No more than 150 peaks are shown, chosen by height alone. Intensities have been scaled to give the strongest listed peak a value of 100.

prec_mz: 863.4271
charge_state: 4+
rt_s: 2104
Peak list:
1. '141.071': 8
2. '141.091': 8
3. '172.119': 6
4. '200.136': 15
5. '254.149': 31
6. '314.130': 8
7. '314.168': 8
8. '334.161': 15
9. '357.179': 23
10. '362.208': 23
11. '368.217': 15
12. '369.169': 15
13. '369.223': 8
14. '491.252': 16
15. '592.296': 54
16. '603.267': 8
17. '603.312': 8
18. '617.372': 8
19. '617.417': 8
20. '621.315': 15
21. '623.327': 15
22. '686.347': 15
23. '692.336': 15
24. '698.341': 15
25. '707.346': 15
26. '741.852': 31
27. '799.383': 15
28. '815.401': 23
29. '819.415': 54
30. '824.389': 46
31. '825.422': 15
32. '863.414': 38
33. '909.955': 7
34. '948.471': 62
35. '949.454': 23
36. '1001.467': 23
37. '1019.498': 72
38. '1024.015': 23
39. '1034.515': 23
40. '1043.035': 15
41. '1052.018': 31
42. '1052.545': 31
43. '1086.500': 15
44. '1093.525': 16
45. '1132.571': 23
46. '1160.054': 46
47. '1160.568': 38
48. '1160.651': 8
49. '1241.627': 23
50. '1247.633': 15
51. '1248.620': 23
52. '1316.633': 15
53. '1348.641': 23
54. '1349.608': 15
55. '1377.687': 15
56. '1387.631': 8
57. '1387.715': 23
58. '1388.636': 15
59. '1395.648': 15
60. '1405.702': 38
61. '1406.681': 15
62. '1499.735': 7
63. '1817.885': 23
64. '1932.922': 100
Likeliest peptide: YFTQVAHTHGVTASFVADLGTDLAENITENTK, probability 99%
Modifications: none; Calculated monoisotopic mass: 3449.6739 Da; Intensity explained: 59%; Cleavages seen: 16 of 31
Annotation: 357.179 = int(ENI), 362.208 = y3, 491.252 = y4, 592.296 = y5, 621.315 = b11^2+, 692.336 = b6-18, 698.341 = b13-18^2+, 707.346 = b13^2+, 741.852 = b14-18^2+, 815.401 = b15-18^2+, 819.415 = y7, 824.389 = b15^2+, 948.471 = b8, 1019.498 = y9, 1052.018 = b20^2+, 1093.525 = b21-18^2+, 1132.571 = y10, 1160.054 = b22^2+, 1241.627 = b11, 1247.633 = y11, 1316.633 = b25^2+, 1348.641 = y12, 1388.636 = y13-17, 1405.702 = y13, 1406.681 = y27^2+, 1817.885 = b17, 1932.922 = b18

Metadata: Experimental condition: organism: Schwanniomyces etchellsii; strain: CECT 11406; material: yeast cells. The digestion used trypsin. The mass spectrometer used for acquisition was TripleTOF 6600+.